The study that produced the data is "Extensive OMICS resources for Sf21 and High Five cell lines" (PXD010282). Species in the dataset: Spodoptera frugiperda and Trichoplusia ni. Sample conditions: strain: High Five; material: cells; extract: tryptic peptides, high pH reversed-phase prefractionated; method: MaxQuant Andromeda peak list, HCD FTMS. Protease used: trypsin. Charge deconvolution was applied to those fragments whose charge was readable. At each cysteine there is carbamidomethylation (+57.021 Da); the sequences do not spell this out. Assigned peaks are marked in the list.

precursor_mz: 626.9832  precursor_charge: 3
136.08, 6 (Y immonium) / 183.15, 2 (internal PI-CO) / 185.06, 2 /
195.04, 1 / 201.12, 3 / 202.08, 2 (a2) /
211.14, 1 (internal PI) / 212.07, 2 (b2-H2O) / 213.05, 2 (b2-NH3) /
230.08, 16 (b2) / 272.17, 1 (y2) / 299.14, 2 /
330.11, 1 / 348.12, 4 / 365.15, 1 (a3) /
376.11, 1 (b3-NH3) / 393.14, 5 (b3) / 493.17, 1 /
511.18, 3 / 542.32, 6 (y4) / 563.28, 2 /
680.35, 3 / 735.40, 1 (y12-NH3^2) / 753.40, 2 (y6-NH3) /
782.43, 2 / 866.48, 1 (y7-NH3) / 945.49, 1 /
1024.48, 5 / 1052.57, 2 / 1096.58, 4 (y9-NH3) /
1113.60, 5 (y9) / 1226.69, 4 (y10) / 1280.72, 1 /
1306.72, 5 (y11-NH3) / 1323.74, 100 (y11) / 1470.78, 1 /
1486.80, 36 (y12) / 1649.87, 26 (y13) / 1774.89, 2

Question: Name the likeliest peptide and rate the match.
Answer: DNYYPITEILDRNPR
Assignment confidence: high

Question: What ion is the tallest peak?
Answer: That's y11 at m/z 1323.74, in other words the last 11 residues (PITEILDRNPR), charge 1+.